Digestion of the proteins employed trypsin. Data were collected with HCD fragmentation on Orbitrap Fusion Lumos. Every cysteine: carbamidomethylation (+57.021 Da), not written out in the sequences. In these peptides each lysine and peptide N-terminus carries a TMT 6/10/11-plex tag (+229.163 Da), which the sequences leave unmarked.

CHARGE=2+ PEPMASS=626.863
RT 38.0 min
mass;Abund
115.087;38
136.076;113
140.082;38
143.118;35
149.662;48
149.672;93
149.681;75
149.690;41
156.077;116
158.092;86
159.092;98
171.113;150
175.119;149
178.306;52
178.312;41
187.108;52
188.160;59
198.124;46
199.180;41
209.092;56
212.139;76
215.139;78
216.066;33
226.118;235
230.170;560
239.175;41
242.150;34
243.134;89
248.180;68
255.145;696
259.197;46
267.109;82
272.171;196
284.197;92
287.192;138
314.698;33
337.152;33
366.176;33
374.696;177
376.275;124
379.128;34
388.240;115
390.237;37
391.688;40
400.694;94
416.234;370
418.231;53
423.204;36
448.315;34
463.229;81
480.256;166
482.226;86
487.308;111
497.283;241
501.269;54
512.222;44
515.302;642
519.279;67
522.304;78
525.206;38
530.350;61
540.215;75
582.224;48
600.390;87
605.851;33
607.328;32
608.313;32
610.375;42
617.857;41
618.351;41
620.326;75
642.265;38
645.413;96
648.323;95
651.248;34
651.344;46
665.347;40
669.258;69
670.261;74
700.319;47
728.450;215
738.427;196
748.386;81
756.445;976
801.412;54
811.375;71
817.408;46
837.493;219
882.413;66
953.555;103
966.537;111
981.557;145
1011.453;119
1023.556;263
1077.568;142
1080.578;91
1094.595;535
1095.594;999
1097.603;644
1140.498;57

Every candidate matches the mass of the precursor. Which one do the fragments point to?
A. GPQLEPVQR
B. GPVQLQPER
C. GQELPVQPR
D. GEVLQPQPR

GEVLQPQPR, choice D. Matched b and y ions by option: 3 for A, 3 for B, 5 for C and 11 for D.

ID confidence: confident
Ions assigned: b5 at 756.445, y2-NH3 at 255.145, b3 at 515.302, whole tag at 230.170, b2 at 416.234, y4 at 497.283, y7 at 837.493, a5 at 728.450, y2 at 272.171, y6 at 738.427, y4-NH3 at 480.256, y1 at 175.119, b7 at 981.557, b1 at 287.192, a2 at 388.240, y8 at 966.537, a3 at 487.308, a7 at 953.555, y1-NH3 at 158.092, a1 at 259.197, b4-H2O at 610.375, precursor-H2O 2+ at 617.857, precursor-NH3 2+ at 618.351, y5-NH3 at 608.313